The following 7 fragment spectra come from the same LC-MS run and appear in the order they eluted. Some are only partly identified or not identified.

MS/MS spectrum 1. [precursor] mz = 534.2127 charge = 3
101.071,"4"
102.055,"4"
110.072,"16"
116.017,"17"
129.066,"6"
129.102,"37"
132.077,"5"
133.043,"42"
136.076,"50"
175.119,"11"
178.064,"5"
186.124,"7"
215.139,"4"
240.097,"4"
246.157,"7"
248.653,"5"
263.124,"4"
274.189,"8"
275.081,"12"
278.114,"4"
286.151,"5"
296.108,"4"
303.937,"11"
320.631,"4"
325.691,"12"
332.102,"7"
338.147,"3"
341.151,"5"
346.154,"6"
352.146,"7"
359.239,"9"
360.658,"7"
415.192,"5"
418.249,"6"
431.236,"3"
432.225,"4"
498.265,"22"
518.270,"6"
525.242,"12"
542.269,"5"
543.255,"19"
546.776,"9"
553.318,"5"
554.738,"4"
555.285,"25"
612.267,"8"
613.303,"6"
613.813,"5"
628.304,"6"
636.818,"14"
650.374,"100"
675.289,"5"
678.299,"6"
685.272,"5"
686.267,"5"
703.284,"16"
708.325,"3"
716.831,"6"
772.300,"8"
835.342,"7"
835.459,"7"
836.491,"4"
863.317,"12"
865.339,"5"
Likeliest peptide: EREQC[Carbamidomethyl]C[Carbamidomethyl]YNC[Carbamidomethyl]GKP (weak, 50%)
Observed mass: 1599.616 Da
Annotated peaks:
136.076  imm(Y)
133.043  imm(C(cam))
543.255  b4+
703.284  b5+
863.317  b6+
525.242  b4-H2O+
332.102  NC[Carbamidomethyl]G internal
352.146  b5++
346.154  C[Carbamidomethyl]GK internal
415.192  b3+
685.272  b5-H2O+
686.267  b5-NH3+
675.289  a5+
286.151  b2+
102.055  a1+
263.124  b4-H2O++
101.071  imm(Q)

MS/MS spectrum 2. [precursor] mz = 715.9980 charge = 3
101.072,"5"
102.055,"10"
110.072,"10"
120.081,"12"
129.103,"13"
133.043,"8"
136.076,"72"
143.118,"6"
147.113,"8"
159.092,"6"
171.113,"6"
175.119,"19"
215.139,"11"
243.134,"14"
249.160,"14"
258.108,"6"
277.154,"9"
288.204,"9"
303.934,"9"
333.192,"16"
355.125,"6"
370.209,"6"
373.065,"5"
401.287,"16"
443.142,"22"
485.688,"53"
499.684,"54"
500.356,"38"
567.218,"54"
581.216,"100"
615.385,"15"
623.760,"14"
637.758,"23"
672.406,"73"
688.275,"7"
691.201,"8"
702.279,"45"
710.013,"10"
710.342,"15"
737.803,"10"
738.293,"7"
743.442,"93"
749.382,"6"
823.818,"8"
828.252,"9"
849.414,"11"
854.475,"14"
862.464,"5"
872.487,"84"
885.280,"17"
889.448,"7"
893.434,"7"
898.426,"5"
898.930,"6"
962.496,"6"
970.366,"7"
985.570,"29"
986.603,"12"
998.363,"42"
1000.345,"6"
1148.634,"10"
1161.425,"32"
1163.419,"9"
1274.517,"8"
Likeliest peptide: C[Pyro-carbamidomethyl]SC[Carbamidomethyl]YHHGLYLEAGDVILR (moderate, 75%)
Observed mass: 2144.972 Da
Annotated peaks:
581.216  b9++
743.442  y7+
872.487  y8+
672.406  y6+
136.076  imm(Y)
499.684  b8++
702.279  b11++
998.363  b8+
500.356  y4+
1161.425  b9+
985.570  y9+
637.758  b10++
443.142  b7++
175.119  y1+
885.280  b7+
401.287  y3+
615.385  y5+
854.475  y8-H2O+
249.160  LY-CO internal
243.134  LE internal
215.139  LE-CO internal
737.803  b12++
1148.634  y10+
102.055  imm(E)
110.072  imm(H)
288.204  y2+
277.154  LY internal
828.252  b6+
133.043  imm(C(cam))
1274.517  b10+
823.818  b14++
691.201  b5+
970.366  a8+
143.118  GL-CO internal
171.113  GL internal
258.108  EAG internal
373.065  b3-H2O+

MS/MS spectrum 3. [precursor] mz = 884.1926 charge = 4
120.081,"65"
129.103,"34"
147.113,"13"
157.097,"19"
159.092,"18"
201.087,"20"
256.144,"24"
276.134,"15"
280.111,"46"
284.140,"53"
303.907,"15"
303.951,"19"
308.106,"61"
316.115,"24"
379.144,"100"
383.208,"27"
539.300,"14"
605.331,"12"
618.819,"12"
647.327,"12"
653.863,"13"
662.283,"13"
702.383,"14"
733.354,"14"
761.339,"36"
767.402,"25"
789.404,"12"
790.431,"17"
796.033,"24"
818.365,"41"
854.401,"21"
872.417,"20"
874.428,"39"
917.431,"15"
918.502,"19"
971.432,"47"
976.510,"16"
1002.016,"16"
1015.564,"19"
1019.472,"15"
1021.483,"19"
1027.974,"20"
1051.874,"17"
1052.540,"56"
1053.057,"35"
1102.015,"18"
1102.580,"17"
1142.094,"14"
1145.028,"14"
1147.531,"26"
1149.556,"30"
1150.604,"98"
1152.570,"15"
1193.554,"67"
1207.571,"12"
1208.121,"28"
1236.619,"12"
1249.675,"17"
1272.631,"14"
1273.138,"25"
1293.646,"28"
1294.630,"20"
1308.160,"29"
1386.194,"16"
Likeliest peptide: C[Carbamidomethyl]FAPWVGVAEDPVTGSTHTLLGPYWSEELGKK selected as M+2 (very strong, 99%)
Mods: carbamidomethylation on C1
Bond coverage: 16 of 31
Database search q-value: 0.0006
Protein's organism: Mus musculus
Observed mass: 3532.741 Da (M+2 peak)
Order not shown by the fragments: C1-F2, P4-W5, P12-V13, G15-L21, P23-Y24, S26-K31
Annotated peaks:
379.144  b3+
1150.604  y21++
120.081  imm(F)
308.106  b2+
1052.540  y19++
284.140  PW internal
280.111  a2+
818.365  b7+
761.339  b6+
129.103  y1-H2O+
1308.160  y24++
1208.121  y22++
1293.646  y11+
383.208  PWV internal
1273.138  y23++ isotope
767.402  y21+++
316.115  AED internal
256.144  PW-CO internal
201.087  AE internal
157.097  VG internal
159.092  imm(W)
1051.874  y29+++
790.431  y7+
1002.016  y18++
976.510  y8+
1386.194  y26++
917.431  b8+
539.300  PWVGV internal
1272.631  y23++
733.354  a6+
1142.094  y21-NH3++
147.113  y1+
662.283  b5+
618.819  y10++
1236.619  y10+
647.327  y11++

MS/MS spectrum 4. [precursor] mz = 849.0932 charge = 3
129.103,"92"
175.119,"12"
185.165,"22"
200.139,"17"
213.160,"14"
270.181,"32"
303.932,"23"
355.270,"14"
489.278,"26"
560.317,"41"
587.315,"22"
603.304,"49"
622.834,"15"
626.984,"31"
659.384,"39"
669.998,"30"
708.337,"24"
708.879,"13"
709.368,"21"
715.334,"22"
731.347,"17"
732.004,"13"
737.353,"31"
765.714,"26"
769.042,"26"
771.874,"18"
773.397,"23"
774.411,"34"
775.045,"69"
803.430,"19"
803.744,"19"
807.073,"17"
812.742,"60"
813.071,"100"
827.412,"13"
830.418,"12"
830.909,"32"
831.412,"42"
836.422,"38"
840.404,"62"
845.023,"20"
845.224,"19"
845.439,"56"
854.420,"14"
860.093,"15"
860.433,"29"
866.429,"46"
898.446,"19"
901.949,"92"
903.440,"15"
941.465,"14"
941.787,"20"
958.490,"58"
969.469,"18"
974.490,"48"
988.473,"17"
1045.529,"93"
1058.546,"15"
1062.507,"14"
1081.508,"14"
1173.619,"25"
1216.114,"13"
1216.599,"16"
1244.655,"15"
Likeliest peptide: VLGLWDSLNVIITSDHGMAQC[Carbamidomethyl]SK selected as M+1 (weak, 60%)
Observed mass: 2544.258 Da (M+1 peak)
Annotated peaks:
129.103  y1-H2O+
831.412  y15++ isotope
830.909  y15++
270.181  b3+
715.334  y13-H2O++
185.165  a2+
988.473  y18++
1081.508  y19++
213.160  b2+

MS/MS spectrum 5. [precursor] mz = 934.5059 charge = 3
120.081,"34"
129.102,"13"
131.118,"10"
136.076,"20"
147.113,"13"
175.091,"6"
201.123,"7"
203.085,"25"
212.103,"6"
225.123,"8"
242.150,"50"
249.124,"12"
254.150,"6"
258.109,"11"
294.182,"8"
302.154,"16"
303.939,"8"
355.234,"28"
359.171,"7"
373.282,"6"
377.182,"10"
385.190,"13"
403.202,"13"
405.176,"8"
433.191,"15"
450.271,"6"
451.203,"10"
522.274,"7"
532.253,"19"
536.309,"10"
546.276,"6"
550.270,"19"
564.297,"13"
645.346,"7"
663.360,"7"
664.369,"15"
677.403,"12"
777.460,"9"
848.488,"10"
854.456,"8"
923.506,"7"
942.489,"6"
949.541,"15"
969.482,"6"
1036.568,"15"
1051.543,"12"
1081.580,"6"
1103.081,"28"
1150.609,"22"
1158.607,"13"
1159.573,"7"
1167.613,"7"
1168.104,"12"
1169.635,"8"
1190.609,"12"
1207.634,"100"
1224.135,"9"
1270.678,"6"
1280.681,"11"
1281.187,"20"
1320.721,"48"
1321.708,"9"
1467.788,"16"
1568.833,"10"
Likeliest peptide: unassigned
Observed mass: 2800.496 Da

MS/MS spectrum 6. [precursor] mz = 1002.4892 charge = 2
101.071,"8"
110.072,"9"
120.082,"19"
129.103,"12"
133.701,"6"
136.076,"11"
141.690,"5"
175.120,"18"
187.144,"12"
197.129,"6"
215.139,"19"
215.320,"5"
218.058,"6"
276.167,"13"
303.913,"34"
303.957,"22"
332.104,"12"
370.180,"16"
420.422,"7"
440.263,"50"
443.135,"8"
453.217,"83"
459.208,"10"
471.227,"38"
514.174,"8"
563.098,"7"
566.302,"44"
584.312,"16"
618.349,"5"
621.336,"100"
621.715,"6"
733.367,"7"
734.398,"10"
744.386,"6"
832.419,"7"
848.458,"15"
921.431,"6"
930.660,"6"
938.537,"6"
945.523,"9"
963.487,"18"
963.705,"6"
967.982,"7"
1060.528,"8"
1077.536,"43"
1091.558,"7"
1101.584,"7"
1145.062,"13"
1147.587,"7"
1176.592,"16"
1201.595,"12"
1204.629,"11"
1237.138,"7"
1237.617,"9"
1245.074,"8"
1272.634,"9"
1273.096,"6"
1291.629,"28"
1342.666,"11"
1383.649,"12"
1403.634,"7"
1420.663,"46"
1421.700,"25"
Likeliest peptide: C[Pyro-carbamidomethyl]IITIEDVNDNLPTFTR (moderate, 70%)
Observed mass: 2002.964 Da
Annotated peaks:
621.336  y5+
453.217  b4-H2O+
1420.663  y12+
566.302  b5-H2O+
1077.536  y9+
471.227  b4+
1291.629  y11+
215.139  IT internal
120.082  imm(F)
963.487  y8+
175.120  y1+
1176.592  y10+
370.180  b3+
584.312  b5+
848.458  y7+
276.167  y2+
187.144  IT-CO internal
1383.649  b12+
459.208  TIED internal
1403.634  y12-NH3+
197.129  IT-H2O internal

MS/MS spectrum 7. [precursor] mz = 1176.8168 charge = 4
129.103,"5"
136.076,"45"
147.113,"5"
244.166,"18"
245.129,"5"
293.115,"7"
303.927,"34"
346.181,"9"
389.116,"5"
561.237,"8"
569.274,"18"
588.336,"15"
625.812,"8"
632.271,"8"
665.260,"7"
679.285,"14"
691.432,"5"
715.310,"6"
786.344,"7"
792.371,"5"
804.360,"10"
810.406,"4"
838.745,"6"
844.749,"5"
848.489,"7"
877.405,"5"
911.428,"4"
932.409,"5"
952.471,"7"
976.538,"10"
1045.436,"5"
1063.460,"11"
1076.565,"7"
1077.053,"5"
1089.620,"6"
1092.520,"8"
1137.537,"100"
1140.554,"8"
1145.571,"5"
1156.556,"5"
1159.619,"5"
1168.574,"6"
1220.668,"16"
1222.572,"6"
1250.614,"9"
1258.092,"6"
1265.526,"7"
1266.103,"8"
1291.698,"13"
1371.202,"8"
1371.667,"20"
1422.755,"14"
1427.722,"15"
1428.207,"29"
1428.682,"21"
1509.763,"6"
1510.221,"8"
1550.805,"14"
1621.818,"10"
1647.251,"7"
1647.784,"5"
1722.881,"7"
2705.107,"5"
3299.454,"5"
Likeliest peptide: FKESIQ[Deamidated]TLGYVDDFYQVHC[Carbamidomethyl]ISPLLYESGYIPFTISMDNGR (very weak, 25%); else FKESIQTLGYVDDFYQVHC[Carbamidomethyl]ISPLLYESGYIPFTISMDNGR selected as M+1 (very weak, 25%)
Deamidation and a 13C precursor both add about 1 Da.
Observed mass: 4703.238 Da
Annotated peaks, assuming the first:
1137.537  y10+
136.076  imm(Y)
1428.207  b24++
1371.667  b23++
569.274  y10++
679.285  y6+
1250.614  y11+
346.181  y3+
625.812  y11++
952.471  b24+++
293.115  YE internal
1509.763  b25++
1258.092  b21-NH3++
1168.574  b10+
792.371  y7+
245.129  PF internal

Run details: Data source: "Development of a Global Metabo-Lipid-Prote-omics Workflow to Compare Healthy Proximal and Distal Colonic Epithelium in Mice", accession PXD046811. The sample under study is from Mus musculus. MTBE/MeOH/NH4Cl extraction; protein pellet lysed in urea, reduced, alkylated, trypsin digested, C18 desalted; nanoLC Q Exactive HF-X, DDA, positive mode. Recorded for this sample: genotype: wild type; health: healthy. Proteins were proteolysed with trypsin. The fragmentation method was HCD, and the measurements were made on Q Exactive HF-X.